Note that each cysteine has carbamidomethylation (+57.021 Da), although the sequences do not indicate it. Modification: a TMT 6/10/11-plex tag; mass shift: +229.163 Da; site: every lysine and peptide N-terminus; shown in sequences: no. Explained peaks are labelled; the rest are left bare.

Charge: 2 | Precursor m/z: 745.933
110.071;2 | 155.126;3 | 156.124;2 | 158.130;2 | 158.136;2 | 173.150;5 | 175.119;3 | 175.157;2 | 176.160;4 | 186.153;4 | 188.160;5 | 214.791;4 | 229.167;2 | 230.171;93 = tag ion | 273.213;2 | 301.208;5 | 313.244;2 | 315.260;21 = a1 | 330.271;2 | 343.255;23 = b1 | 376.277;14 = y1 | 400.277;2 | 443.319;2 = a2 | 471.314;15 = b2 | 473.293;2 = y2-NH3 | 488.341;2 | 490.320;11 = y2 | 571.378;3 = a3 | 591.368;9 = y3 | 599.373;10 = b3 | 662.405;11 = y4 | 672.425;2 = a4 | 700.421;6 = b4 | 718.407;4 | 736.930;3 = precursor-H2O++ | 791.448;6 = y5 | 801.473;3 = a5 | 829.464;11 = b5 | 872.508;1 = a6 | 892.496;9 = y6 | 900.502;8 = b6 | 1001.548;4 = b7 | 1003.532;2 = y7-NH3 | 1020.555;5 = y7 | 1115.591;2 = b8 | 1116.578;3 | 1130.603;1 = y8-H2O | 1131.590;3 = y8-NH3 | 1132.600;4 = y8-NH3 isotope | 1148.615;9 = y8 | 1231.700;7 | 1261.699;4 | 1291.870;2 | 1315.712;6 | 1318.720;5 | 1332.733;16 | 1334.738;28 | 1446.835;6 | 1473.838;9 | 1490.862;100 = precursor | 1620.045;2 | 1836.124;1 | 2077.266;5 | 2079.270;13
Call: IQQTEATNK
Est. probability: 0.99
Mods: only the fixed ones | Theoretical neutral mass: 1489.8506 Da | Cleavages seen: 8 of 8 | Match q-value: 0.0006 | Source protein: Myomegalin (PDE4DIP, Q5VU43) | Residues: 248-256 | Protein's organism: Homo sapiens | Observed mass: 1489.851 Da

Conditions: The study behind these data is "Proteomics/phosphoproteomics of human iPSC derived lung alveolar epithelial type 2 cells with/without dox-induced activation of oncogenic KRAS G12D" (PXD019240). Source organism: Homo sapiens. Experimental condition: strain: iPSC line with NKX2-1 GFP and SFTPC tdTomato reporters; material: iPSC-derived alveolar epithelial type 2 cells; genotype: doxycycline-inducible KRAS G12D in AAVS1; extract: whole proteome; tmt mix: doxycycline vs vehicle. The proteins had been digested by trypsin. MS/MS acquired on Q Exactive HF-X. Peaks come from MaxQuant's processed lists, in which most multiply charged fragments are given as 1+.